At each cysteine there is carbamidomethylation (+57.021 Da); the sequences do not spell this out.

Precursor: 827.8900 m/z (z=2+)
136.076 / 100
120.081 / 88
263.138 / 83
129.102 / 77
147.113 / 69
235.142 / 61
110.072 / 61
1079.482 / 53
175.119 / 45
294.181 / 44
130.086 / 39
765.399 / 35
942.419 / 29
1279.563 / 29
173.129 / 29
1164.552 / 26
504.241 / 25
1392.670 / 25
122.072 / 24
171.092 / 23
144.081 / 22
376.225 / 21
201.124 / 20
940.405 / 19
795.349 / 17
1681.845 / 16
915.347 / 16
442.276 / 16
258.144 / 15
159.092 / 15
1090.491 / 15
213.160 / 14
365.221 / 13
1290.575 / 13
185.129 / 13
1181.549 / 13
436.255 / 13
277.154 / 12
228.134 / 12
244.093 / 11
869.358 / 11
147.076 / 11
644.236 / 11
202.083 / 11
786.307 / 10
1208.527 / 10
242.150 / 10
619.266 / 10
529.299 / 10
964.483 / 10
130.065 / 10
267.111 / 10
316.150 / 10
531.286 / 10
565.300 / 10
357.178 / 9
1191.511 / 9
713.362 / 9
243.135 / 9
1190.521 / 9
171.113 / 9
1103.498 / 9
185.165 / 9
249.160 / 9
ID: VYLAEHFDDEAAFK (99%)
Calculated monoisotopic mass: 1653.7675 Da; Mass error: -1.2 ppm; Explained intensity: 62%; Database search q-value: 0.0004; Residues whose order the peaks leave open: V1-Y2
Fragment ions: Y immonium (136.076), F immonium (120.081), b2 (263.138), y1-H2O (129.102), y1 (147.113), a2 (235.142), H immonium (110.072), y9 (1079.482), y2 (294.181), y1-NH3 (130.086), y8 (942.419), y11 (1279.563), y12 (1392.670), b3 (376.225), y7 (795.349), b9 (1090.491), y3 (365.221), b11 (1290.575), internal LA (185.129), y4 (436.255), y2-NH3 (277.154), y10 (1208.527), internal EH (267.111), y5 (565.300), y10-NH3 (1191.511), b6 (713.362), y10-H2O (1190.521)

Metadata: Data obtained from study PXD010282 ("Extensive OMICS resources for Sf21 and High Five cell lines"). Species in the dataset: Spodoptera frugiperda and Trichoplusia ni. Conditions of this sample: strain: Sf21; material: cells; extract: tryptic peptides, high pH reversed-phase prefractionated; method: MaxQuant Andromeda peak list, HCD FTMS. Peptides were produced with trypsin as the protease. Fragments with a clear isotope pattern were recalculated as singly charged ions.